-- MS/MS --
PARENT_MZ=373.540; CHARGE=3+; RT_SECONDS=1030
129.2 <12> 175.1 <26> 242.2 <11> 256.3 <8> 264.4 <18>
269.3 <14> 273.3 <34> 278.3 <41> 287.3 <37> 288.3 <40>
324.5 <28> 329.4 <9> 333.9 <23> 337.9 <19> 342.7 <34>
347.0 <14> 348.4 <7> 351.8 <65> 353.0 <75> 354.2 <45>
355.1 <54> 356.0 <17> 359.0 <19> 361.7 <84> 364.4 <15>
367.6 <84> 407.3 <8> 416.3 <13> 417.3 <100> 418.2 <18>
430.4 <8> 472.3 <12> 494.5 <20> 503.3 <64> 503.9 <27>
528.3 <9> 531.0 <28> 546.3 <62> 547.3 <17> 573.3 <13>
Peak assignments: 175.1 = y1; 288.3 = y2; 417.3 = y3; 546.3 = y4; 324.5 = y5++; 503.3 = y8++; 242.2 = b2; 472.3 = b4; 573.3 = b5; 287.3 = b5++; 351.8 = b6++; 416.3 = b7++; 367.6 = precursor-H2O+++; 418.2 = y3 isotope; 547.3 = y4 isotope
Proposed peptide: LKETTEEIR
Conf.: near certain, 99%
Modifications: none; Matched intensity: 48%; Backbone bonds with an ion: 7 of 8; Neutral mass: 1117.598 Da; Termini: one end was not made by the enzyme

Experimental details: Recorded for this sample: run type: standard; material: synthetic tryptic peptide pool. The instrument was Orbitrap Fusion ETD, and the fragmentation method was CID. Fragments were measured at unit resolution, so match them within 0.5 m/z. Material: synthetic peptides.